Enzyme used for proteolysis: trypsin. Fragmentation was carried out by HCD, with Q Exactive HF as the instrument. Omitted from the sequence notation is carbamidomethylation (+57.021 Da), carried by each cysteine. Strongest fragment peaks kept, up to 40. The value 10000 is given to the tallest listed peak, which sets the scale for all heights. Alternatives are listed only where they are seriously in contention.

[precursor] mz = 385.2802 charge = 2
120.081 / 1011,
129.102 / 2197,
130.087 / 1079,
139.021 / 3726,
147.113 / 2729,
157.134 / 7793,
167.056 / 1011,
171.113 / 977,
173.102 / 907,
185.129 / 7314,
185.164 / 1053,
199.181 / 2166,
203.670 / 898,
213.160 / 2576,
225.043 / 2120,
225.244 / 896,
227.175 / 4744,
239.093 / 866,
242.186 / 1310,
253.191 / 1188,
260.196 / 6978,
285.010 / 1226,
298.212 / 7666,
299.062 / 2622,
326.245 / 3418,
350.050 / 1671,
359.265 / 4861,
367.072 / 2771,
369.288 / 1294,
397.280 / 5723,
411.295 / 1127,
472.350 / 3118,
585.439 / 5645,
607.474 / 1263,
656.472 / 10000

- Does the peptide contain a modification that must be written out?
  No reportable modification.

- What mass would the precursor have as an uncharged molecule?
  It comes to 768.546 Da, via (m/z − 1.00728) × 2.

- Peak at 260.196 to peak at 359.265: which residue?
  Measured gap 99.069 versus residue mass 99.068: a match to valine (V).

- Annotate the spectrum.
  129.102 [y1-H2O]; 130.087 [y1-NH3]; 147.113 [y1]; 157.134 [a2]; 185.129 [b2]; 185.164 [IV-CO internal]; 199.181 [LI-CO internal]; 213.160 [IV internal]; 227.175 [LI internal]; 242.186 [y2-H2O]; 260.196 [y2]; 298.212 [b3]; 326.245 [LIV internal]; 359.265 [y3]; 397.280 [ALIV internal]; 411.295 [b4]; 472.350 [y4]; 585.439 [y5]; 656.472 [y6]

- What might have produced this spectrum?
  IALIVLK, near certain